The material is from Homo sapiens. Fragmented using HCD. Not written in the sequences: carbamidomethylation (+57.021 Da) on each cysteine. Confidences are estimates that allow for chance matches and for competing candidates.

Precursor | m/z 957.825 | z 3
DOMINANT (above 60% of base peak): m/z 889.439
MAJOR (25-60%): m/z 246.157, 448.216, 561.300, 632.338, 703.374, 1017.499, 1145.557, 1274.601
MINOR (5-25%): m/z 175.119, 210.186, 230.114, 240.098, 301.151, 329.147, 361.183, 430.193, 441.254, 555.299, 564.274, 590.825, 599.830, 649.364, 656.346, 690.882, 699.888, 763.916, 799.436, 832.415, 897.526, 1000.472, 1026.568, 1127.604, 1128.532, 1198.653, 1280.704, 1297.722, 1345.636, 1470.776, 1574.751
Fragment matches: {"y1": 175.119, "y2": 246.157, "AEQ internal": 329.147, "y3": 361.183, "y4": 448.216, "y5": 561.300, "y11-H2O++": 564.274, "y6": 632.338, "b13-NH3++": 690.882, "y7": 703.374, "b14++": 763.916, "b15++": 799.436, "y8": 832.415, "y9": 889.439, "y10-NH3": 1000.472, "y10": 1017.499, "y11-NH3": 1128.532, "y11": 1145.557, "y12": 1274.601, "y13": 1345.636}
Top hit: AKCQRAKLEAAVAEAEQQGEAALSDAR (90%)
PTMs: only the fixed ones
Molecular formula: C117H199N39O43S
Calculated monoisotopic mass: 2870.4305 Da
Explained intensity: 71%
Bonds covered: 13 of 26
Taxon: Homo sapiens
Precursor neutral mass: 2870.453 Da